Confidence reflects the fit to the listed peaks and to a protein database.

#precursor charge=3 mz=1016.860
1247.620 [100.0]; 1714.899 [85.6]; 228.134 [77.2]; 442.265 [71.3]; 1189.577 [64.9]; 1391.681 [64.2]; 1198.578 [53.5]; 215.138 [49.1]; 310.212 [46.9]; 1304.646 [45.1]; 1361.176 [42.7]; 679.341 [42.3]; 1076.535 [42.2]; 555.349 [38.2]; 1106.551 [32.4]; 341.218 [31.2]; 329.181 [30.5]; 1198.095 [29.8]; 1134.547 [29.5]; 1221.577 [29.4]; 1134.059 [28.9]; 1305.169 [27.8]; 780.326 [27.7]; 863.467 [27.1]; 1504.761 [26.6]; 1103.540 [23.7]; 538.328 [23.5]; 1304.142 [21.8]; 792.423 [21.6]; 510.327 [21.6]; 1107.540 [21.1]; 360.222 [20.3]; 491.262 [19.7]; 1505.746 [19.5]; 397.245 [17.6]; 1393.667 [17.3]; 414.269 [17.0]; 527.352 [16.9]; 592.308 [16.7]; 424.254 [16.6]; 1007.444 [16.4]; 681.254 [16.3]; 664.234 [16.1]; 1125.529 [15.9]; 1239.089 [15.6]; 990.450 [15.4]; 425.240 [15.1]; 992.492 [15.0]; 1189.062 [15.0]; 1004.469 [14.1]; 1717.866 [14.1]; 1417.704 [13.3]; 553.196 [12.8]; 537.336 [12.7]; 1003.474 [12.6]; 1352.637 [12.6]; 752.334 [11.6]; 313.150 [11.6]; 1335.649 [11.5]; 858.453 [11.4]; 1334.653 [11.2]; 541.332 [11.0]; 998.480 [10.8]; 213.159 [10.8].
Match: LTLNIVQDGNEHPIIGLDNEALSTMNVK
Match confidence: confident, 99%
Modifications: none | Elemental formula: C131H218N36O45S | Calculated monoisotopic mass: 3047.5598 Da | Protein: NAD kinase (ppnK, A0ABM5M019) | Position in protein: 210-237 | Species: Bacillus atrophaeus
Interpreted peaks:
y23 2+ 1247.620
b16 1714.899
int. LN 228.134
b4 442.265
y22-NH3 2+ 1189.577
y13 1391.681
b2 215.138
b3-H2O 310.212
y24 2+ isotope 1304.646
y25 2+ 1361.176
y6 679.341
y20 2+ 1076.535
b5 555.349
y10 1106.551
int. LNI 341.218
int. TLN 329.181
y22 2+ 1198.095
y11 1221.577
y21 2+ 1134.059
y8 863.467
y14 1504.761
b5-NH3 538.328
y24 2+ 1304.142
y7 792.423
y3 360.222
y4 491.262
b26-NH3 2+ 1393.667
a4 414.269
a5 527.352
y5 592.308
b4-H2O 424.254
y21-NH3 2+ 1125.529
y23-NH3 2+ 1239.089
b4-NH3 425.240
y9 992.492
y22-H2O 2+ 1189.062
y26 2+ 1417.704
b5-H2O 537.336
b12 isotope 1335.649
b12 1334.653
int. IV 213.159

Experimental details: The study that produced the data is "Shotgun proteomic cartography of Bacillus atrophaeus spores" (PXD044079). The sample is from Bacillus atrophaeus ATCC 9372. Sample details: strain: ATCC 9372; material: spores; extract: SDS-PAGE single band, trypsin digest. Cleavage enzyme: trypsin. The spectra were recorded on Q Exactive HF.